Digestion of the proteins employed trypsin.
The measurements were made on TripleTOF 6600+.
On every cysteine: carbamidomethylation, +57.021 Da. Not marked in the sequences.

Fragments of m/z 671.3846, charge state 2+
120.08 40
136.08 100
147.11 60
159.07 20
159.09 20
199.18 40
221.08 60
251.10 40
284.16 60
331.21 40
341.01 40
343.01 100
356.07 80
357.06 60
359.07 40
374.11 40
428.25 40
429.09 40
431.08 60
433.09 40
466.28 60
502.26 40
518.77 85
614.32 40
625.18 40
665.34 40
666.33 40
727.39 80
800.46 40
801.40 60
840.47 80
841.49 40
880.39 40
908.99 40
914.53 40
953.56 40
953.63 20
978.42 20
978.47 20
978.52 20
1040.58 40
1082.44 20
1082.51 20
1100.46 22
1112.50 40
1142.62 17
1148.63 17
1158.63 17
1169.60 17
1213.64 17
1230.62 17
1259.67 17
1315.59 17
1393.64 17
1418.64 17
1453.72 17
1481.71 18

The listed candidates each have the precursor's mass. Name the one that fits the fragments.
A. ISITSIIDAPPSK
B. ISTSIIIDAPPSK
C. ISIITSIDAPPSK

Answer B: ISTSIIIDAPPSK.

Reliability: almost certain, 99%
Matched peaks: 147.11 -> y1; 428.25 -> y4; 614.32 -> y6; 727.39 -> y7; 840.47 -> y8; 953.56 -> y9; 1040.58 -> y10; 914.53 -> b9; 284.16 -> b3-H2O